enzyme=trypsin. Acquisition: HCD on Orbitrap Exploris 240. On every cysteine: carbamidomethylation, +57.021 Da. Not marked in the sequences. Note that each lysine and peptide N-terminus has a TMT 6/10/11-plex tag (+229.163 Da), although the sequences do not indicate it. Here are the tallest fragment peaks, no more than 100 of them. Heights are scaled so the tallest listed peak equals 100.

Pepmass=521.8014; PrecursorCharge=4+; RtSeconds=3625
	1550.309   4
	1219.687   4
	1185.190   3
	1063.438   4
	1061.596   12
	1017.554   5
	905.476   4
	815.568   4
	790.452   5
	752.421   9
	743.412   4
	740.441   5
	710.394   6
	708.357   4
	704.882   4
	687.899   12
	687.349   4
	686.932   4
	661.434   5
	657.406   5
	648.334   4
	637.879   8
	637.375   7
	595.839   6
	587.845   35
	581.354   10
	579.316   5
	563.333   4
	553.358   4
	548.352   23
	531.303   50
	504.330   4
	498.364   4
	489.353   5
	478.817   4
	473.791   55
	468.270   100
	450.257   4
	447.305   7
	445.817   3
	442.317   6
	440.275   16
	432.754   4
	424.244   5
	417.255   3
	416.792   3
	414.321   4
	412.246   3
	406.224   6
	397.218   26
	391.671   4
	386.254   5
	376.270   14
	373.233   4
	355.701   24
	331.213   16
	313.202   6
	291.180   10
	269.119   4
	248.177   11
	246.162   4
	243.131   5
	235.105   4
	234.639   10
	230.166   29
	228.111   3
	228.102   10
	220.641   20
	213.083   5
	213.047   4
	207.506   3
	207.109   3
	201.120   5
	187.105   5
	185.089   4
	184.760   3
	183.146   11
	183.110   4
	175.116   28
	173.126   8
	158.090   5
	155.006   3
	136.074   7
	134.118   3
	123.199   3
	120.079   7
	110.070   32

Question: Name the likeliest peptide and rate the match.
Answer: THIETVIN[+0.9840]ALKTER (98%)

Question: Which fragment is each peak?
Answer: immonium H (110.070) | y1-NH3 (158.090) | internal TV-CO (173.126) | y1 (175.116) | internal TV-H2O (183.110) | internal TV (201.120) | cleaved tag (230.166) | b2^2 (234.639) | internal IE (243.131) | b3^2 (291.180) | b1 (331.213) | b4^2 (355.701) | b5-H2O^2 (397.218) | b5^2 (406.224) | a2 (440.275) | b2-H2O (450.257) | b2 (468.270) | y6^2 (473.791) | y7^2 (531.303) | a3 (553.358) | b3 (581.354) | y8^2 (587.845) | y9^2 (637.375) | y9^2+i (637.879) | internal N[+0.9840]ALK (657.406) | y10^2 (687.899) | b4 (710.394) | y11-H2O^2 (743.412) | y11^2 (752.421) | y7 (1061.596)

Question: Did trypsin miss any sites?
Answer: 1 missed: after K11.

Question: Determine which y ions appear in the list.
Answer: y1, y6, y7, y8, y9, y10 and y11.

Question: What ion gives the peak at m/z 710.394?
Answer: At m/z 710.394: b4, corresponding to the first 4 residues (THIE), charge 1+.